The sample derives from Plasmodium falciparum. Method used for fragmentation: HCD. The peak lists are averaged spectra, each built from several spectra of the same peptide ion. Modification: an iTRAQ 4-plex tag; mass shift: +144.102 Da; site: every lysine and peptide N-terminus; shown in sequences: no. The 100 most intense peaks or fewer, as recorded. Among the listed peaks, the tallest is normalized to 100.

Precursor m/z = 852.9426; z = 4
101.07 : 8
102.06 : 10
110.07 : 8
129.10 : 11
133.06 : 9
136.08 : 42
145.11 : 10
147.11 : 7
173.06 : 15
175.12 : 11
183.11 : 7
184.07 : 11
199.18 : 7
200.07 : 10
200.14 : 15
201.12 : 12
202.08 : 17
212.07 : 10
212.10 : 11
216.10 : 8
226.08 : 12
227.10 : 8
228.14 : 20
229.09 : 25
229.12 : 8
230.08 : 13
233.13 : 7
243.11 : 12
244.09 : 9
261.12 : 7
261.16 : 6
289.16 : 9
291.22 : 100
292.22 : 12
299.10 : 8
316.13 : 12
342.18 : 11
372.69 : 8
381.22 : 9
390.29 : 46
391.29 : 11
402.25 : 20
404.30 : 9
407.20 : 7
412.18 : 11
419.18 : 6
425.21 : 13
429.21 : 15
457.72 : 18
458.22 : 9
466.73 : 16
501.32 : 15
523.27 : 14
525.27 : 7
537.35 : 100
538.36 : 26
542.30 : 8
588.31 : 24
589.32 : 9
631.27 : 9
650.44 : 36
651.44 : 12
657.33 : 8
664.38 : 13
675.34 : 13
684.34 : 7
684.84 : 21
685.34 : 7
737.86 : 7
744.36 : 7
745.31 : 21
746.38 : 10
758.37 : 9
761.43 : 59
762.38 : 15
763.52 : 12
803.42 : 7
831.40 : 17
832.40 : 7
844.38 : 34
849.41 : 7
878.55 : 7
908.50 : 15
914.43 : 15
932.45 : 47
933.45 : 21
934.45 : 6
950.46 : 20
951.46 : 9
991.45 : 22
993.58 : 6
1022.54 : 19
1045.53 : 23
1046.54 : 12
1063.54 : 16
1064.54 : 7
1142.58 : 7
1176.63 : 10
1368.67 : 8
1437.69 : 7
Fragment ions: 291.22 -> y1, 390.29 -> y2, 537.35 -> y3, 650.44 -> y4, 763.52 -> y5, 878.55 -> y6, 993.58 -> y7, 588.31 -> b4, 675.34 -> b5, 762.38 -> b6, 849.41 -> b7, 950.46 -> b8, 1063.54 -> b9, 1176.63 -> b10, 657.33 -> b5-H2O, 744.36 -> b6-H2O, 831.40 -> b7-H2O, 932.45 -> b8-H2O, 1045.53 -> b9-H2O, 316.13 -> internal SNN, 342.18 -> internal NNI, 429.21 -> internal LSNN, 101.07 -> imm. Q, 145.11 -> cleaved tag, 292.22 -> y1 isotope, 391.29 -> y2 isotope, 538.36 -> y3 isotope, 589.32 -> b4 isotope, 651.44 -> y4 isotope, 832.40 -> b7-H2O isotope, 933.45 -> b8-H2O isotope, 934.45 -> b8-H2O 2nd isotope, 951.46 -> b8 isotope, 1046.54 -> b9-H2O isotope, 1064.54 -> b9 isotope
Leading candidate: ITNDSSSTILSNNIINQNNNNDDLIFVK
Chance of being right: 99%
Close rivals: none close
Mods: only the fixed ones
Explained intensity: 46%
Bonds covered: 14 of 27